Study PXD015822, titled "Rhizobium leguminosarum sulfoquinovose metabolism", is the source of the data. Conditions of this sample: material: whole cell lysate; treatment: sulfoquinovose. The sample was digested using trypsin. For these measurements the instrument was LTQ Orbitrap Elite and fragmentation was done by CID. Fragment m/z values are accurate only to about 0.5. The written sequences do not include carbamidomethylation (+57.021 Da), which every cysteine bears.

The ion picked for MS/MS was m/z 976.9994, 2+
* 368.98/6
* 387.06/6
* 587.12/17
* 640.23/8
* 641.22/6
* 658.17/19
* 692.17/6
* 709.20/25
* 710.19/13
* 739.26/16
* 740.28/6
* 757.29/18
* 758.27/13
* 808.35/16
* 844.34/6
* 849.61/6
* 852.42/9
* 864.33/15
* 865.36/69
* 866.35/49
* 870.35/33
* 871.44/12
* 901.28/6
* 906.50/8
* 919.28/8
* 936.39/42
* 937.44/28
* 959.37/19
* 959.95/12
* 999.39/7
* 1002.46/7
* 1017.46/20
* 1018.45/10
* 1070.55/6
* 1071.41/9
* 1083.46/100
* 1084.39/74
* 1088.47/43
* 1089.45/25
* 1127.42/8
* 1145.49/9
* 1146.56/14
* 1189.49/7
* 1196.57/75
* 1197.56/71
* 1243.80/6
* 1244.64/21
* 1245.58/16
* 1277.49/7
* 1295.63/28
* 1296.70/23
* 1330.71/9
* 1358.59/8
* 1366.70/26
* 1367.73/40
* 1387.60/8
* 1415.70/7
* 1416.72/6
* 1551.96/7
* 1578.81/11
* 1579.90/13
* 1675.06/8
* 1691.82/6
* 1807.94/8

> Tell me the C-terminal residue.
Residue: lysine (K).

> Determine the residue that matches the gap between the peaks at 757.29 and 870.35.
Observed 113.06, residue mass 113.08, matched to leucine or isoleucine (L/I).

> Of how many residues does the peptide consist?
Its length is 18 residues.

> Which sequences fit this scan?
1. TEEQVAVIFAGVNGYLDK: 0.99

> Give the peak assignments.
y10 1083.46 | y11 1196.57 | y10 iso1 1084.39 | y11 iso1 1197.56 | y8 865.36 | y8 iso1 866.35 | b10 1088.47 | y9 936.39 | b8 870.35 | y12 1295.63 | y9 iso1 937.44 | y13 1366.70 | b10 iso1 1089.45 | y6 709.20 | y12 iso1 1296.70 | b12 1244.64 | b9 1017.46 | b6 658.17 | b7 757.29 | b5 587.12 | b7-H2O 739.26 | b12 iso1 1245.58 | y7 808.35 | y6 iso1 710.19 | b8 iso1 871.44 | b15 1578.81 | b9 iso1 1018.45 | b11 1145.49 | b8-H2O 852.42 | b10-NH3 1071.41 | y9-NH3 919.28 | b6-H2O 640.23 | a14 1387.60 | b11-H2O 1127.42 | b13 1358.59 | b9-H2O 999.39 | y12-H2O 1277.49 | b14 1415.70 | b16 1691.82 | b14 iso1 1416.72 | y6-NH3 692.17 | b10-H2O 1070.55

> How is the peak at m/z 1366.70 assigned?
m/z 1366.70 = y13; the last 13 residues (AVIFAGVNGYLDK), charge 1+.

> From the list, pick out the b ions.
b5, b6, b7, b8, b9, b10, b11, b12, b13, b14, b15 and b16.

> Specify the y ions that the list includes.
y6, y7, y8, y9, y10, y11, y12 and y13.